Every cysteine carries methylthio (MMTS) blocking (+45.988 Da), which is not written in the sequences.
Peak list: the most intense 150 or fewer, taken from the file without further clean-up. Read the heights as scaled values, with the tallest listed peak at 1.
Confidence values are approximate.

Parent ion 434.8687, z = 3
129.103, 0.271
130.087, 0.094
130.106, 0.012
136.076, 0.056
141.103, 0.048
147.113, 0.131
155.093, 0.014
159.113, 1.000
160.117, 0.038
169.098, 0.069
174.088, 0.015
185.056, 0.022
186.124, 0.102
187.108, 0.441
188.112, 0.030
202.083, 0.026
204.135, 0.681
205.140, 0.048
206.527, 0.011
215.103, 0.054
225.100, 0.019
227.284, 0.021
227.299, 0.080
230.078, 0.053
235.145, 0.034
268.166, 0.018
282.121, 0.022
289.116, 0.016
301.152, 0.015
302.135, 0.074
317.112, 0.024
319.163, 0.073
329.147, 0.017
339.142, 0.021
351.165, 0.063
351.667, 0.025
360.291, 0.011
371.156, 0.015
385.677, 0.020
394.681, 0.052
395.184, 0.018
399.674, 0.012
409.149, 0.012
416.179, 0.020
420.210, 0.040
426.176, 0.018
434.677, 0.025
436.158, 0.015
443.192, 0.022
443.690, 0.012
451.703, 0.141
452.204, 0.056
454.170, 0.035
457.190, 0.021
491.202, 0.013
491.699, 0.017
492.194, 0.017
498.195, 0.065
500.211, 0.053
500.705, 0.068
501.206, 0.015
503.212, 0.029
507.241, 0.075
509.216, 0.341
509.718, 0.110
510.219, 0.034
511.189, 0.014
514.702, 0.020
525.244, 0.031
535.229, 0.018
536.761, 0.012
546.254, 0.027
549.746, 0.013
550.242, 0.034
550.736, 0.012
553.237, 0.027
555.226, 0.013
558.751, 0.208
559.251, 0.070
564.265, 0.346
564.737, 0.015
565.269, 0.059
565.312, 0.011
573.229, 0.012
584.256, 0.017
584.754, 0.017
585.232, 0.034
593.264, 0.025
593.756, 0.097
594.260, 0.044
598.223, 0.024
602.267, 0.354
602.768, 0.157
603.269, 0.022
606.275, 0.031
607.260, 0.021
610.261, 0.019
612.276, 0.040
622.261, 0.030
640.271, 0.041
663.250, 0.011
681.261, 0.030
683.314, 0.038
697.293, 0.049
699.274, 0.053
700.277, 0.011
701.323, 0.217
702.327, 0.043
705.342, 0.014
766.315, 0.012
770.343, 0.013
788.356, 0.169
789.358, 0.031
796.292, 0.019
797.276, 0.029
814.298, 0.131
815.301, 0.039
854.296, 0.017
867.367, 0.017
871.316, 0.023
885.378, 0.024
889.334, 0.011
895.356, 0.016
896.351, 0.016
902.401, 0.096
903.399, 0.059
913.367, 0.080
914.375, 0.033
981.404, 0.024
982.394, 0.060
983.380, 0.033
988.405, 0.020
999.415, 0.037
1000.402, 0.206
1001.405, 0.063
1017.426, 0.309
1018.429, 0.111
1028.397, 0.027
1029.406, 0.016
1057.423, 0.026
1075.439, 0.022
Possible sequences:
1. VSVDNSHGSTDGK (almost certain)
PTMs: none | Molecular formula: C51H83N17O23 | Monoisotopic mass: 1301.5848 Da | Precursor mass error: -0.4 ppm | Matched intensity: 80% | Order taken from the database: none
Explained peaks: 129.103 y1-H2O; 130.087 y1-NH3; 130.106 y1-H2O iso1; 147.113 y1; 159.113 a2; 160.117 a2 iso1; 169.098 b2-H2O; 174.088 internal-NS-CO; 186.124 y2-H2O; 187.108 b2; 188.112 b2 iso1; 202.083 internal-NS; 204.135 y2; 205.140 y2 iso1; 215.103 internal-VD; 225.100 internal-SH; 230.078 internal-DN; 268.166 b3-H2O; 282.121 internal-SHG; 301.152 y3-H2O; 302.135 y3-NH3; 317.112 internal-DNS; 319.163 y3; 329.147 internal-VDN; 339.142 internal-NSH; 351.165 y7^2+; 351.667 y7^2+ iso1; 385.677 y8-H2O^2+; 394.681 y8^2+; 395.184 y8^2+ iso1; 416.179 internal-SVDN; 420.210 y4; 443.192 y9-NH3^2+; 443.690 y9-NH3^2+ iso1; 451.703 y9^2+; 452.204 y9^2+ iso1; 454.170 internal-DNSH; 500.211 y10-H2O^2+; 500.705 y10-NH3^2+; 501.206 y10-NH3^2+ iso1; 507.241 y5; 509.216 y10^2+; 509.718 y10^2+ iso1; 510.219 y10^2+ iso2; 546.254 y6-H2O; 549.746 y11-H2O^2+; 550.242 b11^2+; 558.751 y11^2+; 559.251 y11^2+ iso1; 564.265 y6; 565.269 y6 iso1; 593.264 y12-H2O^2+; 593.756 y12-NH3^2+; 594.260 y12-NH3^2+ iso1; 602.267 y12^2+; 602.768 y12^2+ iso1; 603.269 y12^2+ iso2; 683.314 y7-H2O; 701.323 y7; 702.327 y7 iso1; 770.343 y8-H2O; 788.356 y8; 789.358 y8 iso1; 885.378 y9-NH3; 902.401 y9; 903.399 y9 iso1; 999.415 y10-H2O; 1000.402 y10-NH3; 1001.405 y10-NH3 iso1; 1017.426 y10; 1018.429 y10 iso1

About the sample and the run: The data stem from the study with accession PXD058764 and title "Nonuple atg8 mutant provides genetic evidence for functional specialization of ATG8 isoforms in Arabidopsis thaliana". The sample was sourced from Arabidopsis thaliana. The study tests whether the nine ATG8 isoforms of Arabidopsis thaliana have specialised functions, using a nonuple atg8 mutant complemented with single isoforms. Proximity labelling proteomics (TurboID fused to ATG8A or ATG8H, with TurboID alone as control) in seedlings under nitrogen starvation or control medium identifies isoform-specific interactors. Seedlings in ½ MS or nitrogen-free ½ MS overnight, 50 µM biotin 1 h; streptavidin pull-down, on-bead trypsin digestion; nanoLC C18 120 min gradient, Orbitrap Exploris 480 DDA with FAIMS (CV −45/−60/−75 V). Sample conditions: strain: Col-0; material: seedlings, 7-day-old; extract: streptavidin pull-down of biotinylated proteins, on-bead trypsin digest. Proteolytic enzyme: trypsin. MS2 spectra: HCD, acquired on Orbitrap Exploris 480.